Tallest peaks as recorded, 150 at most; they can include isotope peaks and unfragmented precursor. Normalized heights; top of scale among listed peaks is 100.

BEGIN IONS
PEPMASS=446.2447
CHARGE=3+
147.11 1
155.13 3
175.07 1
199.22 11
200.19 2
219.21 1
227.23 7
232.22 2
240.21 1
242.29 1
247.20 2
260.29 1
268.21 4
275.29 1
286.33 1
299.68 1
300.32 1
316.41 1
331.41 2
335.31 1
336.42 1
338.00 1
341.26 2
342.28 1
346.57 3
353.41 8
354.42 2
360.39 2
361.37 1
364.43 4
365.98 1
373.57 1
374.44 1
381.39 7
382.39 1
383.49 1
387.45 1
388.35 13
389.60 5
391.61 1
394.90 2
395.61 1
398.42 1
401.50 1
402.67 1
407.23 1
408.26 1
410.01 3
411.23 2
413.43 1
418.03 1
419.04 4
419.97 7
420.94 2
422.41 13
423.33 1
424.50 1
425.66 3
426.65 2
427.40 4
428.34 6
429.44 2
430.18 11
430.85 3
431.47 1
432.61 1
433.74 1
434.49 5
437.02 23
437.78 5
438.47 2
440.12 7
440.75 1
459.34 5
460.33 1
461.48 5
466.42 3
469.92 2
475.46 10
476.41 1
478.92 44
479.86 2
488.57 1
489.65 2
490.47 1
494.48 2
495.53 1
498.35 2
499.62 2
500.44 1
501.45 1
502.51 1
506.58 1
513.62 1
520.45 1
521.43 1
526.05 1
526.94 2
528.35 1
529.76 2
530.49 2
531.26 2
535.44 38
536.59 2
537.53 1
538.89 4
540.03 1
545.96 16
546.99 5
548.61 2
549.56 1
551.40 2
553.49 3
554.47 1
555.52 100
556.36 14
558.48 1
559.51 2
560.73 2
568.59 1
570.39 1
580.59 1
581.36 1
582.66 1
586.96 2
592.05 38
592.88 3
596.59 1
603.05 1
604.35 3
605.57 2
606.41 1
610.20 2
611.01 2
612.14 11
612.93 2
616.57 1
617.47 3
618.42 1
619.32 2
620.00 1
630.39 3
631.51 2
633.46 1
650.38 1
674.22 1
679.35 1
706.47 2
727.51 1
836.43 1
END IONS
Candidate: GPLLIHC[Carbamidomethyl]SAGVGR
Match confidence: very strong, 99%
Theoretical neutral mass: 1335.7081 Da | Precursor error: +3.1 ppm | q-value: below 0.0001 | Observed mass: 1335.712 Da
Fragment ions:
155.13: b_2+
232.22: y_2+
268.21: b_3+
353.41: a_4+ or y_7++
381.39: b_4+
382.39: b_4+ isotope
388.35: y_4+
422.41: y_8++
459.34: y_5+
460.33: y_5+ isotope
475.46: b_9++
478.92: y_9++
494.48: b_5+
495.53: b_5+ isotope
535.44: y_10++
553.49: b_11++
592.05: y_11++
706.47: y_7+

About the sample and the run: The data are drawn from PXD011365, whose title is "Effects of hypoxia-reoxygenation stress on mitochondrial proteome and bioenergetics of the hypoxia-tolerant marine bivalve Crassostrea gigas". The sample was taken from Magallana gigas. Conditions of this sample: material: gill mitochondria; extract: phosphoprotein-enriched mitochondrial proteins. Digestion enzyme: trypsin. Fragment masses are of low resolution, good to about 0.5 m/z.